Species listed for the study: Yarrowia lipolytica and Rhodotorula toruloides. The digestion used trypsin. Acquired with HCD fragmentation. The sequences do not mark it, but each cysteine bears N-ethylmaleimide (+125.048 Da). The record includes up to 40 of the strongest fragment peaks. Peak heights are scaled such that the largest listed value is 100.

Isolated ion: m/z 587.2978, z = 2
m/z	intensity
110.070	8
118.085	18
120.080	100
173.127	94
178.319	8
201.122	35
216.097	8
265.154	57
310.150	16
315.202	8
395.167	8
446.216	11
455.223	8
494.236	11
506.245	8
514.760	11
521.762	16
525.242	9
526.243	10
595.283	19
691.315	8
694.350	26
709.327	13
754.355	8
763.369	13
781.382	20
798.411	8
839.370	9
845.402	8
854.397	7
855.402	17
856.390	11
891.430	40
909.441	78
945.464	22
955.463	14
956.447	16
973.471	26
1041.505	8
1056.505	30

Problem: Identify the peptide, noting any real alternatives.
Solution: TVQEHVSQFV 99%

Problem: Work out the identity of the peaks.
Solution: 118.085 = y1 +V, 265.154 = y2 +F, 845.402 = y7, 973.471 = y8 +Q, 201.122 = b2 +TV, 595.283 = b5 +QEH, 694.350 = b6 +V, 781.382 = b7 +S, 909.441 = b8 +Q, 455.223 = b8(2+), 1056.505 = b9 +F, 955.463 = y8-18, 956.447 = y8-17, 763.369 = b7-18, 891.430 = b8-18, 446.216 = b8-18(2+), 173.127 = a2, 216.097 = internal-SQ, 395.167 = internal-QEH, 494.236 = internal-VQEH, 110.070 = imm(H), 120.080 = imm(F)

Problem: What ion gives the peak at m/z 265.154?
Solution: The peak at m/z 265.154 is assigned to y2, which represents the last 2 residues (FV), charge 1+.

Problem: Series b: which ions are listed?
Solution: b2, b5, b6, b7, b8 and b9.